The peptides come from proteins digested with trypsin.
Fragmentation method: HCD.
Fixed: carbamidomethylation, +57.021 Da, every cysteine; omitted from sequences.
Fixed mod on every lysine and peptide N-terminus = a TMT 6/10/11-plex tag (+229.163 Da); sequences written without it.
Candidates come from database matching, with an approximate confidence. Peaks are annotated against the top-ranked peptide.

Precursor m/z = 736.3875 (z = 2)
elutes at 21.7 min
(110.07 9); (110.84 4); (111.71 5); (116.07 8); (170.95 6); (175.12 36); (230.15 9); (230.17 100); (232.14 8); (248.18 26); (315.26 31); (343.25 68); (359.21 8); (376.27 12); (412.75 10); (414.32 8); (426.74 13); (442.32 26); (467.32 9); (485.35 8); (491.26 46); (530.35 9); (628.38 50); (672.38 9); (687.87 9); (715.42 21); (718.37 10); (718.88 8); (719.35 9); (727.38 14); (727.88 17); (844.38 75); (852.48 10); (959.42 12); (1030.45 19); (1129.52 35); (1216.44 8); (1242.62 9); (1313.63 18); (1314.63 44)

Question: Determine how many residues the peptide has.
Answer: Residue count: 11.

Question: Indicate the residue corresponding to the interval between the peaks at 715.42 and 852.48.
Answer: The interval measures 137.06 and matches histidine (H), residue mass 137.06.

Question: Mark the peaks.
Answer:
175.12 y1
491.26 y4
844.38 y7
959.42 y8
1030.45 y9
1129.52 y10
343.25 b1
442.32 b2
628.38 b4
715.42 b5
852.48 b6
426.74 b6^2
315.26 a1
414.32 a2
727.38 prec-H2O^2
727.88 prec-NH3^2
110.07 imm H
230.17 whole tag

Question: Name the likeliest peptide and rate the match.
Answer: {"LVADSHESTQR": "99%"}

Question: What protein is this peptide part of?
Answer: Proteasome activator complex subunit 4 (PSME4, Q14997, Homo sapiens), residues 1367 to 1377 (not unique: other genes encoding it, 1).

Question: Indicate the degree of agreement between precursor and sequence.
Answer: The calculated value is m/z 736.3888, and the resulting error is -1.7 ppm.

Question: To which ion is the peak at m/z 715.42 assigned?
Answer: m/z 715.42 corresponds to b5, i.e. the first 5 residues (LVADS), charge 1+.

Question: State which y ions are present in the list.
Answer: y1, y4, y7, y8, y9 and y10.